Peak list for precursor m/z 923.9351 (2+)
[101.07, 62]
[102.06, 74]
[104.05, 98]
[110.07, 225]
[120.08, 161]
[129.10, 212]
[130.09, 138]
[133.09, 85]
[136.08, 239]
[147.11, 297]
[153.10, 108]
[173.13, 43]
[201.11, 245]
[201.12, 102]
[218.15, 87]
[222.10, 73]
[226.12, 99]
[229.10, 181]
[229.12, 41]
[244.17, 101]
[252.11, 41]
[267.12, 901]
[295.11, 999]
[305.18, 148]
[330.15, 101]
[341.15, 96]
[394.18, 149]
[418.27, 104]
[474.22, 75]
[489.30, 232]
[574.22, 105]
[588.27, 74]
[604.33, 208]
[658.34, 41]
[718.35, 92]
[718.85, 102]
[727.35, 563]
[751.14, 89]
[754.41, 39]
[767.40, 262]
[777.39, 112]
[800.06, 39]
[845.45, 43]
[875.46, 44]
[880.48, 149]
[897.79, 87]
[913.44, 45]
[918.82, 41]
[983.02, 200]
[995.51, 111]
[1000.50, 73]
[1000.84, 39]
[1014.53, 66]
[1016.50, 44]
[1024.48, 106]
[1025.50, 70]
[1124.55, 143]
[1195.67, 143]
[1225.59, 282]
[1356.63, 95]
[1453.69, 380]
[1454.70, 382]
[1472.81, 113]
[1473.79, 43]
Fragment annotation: 147.11 is y1, 218.15 is y2, 305.18 is y3, 418.27 is y4, 489.30 is y5, 604.33 is y6, 767.40 is y7, 880.48 is y8, 995.51 is y9, 1124.55 is y10, 1225.59 is y11, 1356.63 is y12, 1453.69 is y13, 727.35 is y13^2, 295.11 is b2, 394.18 is b3, 129.10 is y1-H2O, 130.09 is y1-NH3, 201.12 is y2-NH3, 718.35 is y13-H2O^2, 267.12 is a2, 201.11 is internal-PM-CO, 229.10 is internal-PM, 229.12 is internal-DI, 330.15 is internal-PMT, 574.22 is internal-PMTED, 102.06 is Imm-E, 104.05 is Imm-M, 136.08 is Imm-Y, 718.85 is y13-H2O^2 isotope, 1454.70 is y13 isotope
Shortlist:
#1 MYVPMTEDIYN(deam)AISAK - very high, 99%
Modifications: deamidation on N11
Molecular formula: C82H127N17O27S2
Theoretical neutral mass: 1845.8529 Da
Order taken from the database: M1-Y2

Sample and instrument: Organism(s): Homo sapiens. Sample conditions: method: Q Exactive, LC-MS/MS. Digestion protease: trypsin. Fragment ions were generated by HCD.